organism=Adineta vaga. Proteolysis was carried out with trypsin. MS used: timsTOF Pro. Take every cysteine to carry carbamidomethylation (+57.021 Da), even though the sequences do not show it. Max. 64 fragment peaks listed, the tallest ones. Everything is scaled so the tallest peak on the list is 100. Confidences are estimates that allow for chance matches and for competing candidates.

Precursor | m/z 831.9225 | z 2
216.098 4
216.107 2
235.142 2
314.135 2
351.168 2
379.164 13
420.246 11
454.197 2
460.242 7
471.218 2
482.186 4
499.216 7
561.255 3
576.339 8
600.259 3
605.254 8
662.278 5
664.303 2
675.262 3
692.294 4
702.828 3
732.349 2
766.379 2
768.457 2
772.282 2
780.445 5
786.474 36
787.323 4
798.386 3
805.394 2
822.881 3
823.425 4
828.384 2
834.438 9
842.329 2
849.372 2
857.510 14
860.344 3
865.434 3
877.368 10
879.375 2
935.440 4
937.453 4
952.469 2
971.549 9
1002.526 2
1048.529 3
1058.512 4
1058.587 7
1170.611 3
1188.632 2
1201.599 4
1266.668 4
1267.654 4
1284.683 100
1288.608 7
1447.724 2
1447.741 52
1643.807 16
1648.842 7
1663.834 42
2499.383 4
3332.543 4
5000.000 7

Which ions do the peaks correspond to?
216.10  b2
314.14  internal PES
351.17  a3
379.16  b3
420.25  y4
499.22  internal PESNA
576.34  y6
605.25  b5
675.26  b6-NH3
692.29  b6
768.46  y8-H2O
786.47  y8
849.37  a8
857.51  y9
860.34  b8-NH3
877.37  b8
971.55  y10
1058.59  y11
1170.61  y12-NH3
1266.67  y13-H2O
1267.65  y13-NH3
1284.68  y13
1447.74  y14

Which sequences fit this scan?
TNYPESNAPLGVSVSK, firm, 99%

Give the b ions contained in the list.
b2, b3, b5, b6 and b8.

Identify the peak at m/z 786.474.
The m/z 786.474 peak is y8, meaning the last 8 residues (PLGVSVSK), charge 1+.